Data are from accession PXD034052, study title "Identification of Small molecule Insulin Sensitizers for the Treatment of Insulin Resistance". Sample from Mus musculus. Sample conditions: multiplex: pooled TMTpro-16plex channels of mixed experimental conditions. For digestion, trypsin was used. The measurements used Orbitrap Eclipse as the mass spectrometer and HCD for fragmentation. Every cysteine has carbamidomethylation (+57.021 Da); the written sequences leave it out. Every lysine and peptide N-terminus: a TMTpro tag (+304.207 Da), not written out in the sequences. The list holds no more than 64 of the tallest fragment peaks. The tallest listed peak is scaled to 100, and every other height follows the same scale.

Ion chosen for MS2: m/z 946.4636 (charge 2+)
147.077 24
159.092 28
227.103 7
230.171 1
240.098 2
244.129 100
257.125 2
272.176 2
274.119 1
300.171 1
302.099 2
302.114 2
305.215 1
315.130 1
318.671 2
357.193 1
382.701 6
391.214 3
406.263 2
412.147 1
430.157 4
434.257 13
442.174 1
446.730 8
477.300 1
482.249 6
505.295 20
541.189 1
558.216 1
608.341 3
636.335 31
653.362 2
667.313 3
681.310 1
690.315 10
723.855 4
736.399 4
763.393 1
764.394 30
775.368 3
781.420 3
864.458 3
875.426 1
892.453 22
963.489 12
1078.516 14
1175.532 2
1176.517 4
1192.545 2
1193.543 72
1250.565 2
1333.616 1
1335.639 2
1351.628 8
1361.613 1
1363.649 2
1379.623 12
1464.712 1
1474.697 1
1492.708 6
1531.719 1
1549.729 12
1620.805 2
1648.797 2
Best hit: EAMQQADDWLGVPQ
How sure: almost certain
Also possible: -
PTMs: only the fixed ones
Molecular formula: C76[13C]7H127N19[15N]2O27S
Mass error: +1.1 ppm
Precursor neutral mass: 1890.913 Da
Stretches of unproven order: none
Assignments:
* 147.077 = y1
* 159.092 = imm. W
* 227.103 = y2-NH3
* 244.129 = y2
* 257.125 = internal QQ
* 272.176 = internal WL-CO
* 274.119 = internal DW-CO
* 300.171 = internal WL
* 302.099 = internal ADD
* 302.114 = internal DW
* 305.215 = cleaved tag
* 315.130 = internal QAD
* 357.193 = internal WLG
* 406.263 = a1
* 430.157 = internal QADD
* 434.257 = b1
* 477.300 = a2
* 505.295 = b2
* 608.341 = a3
* 636.335 = b3
* 736.399 = a4
* 764.394 = b4
* 864.458 = a5
* 875.426 = b5-NH3
* 892.453 = b5
* 963.489 = b6
* 1078.516 = b7
* 1175.532 = b8-H2O
* 1176.517 = b8-NH3
* 1193.543 = b8
* 1351.628 = a9
* 1361.613 = b9-H2O
* 1379.623 = b9
* 1464.712 = a10
* 1474.697 = b10-H2O
* 1492.708 = b10
* 1531.719 = b11-H2O
* 1549.729 = b11
* 1620.805 = a12
* 1648.797 = b12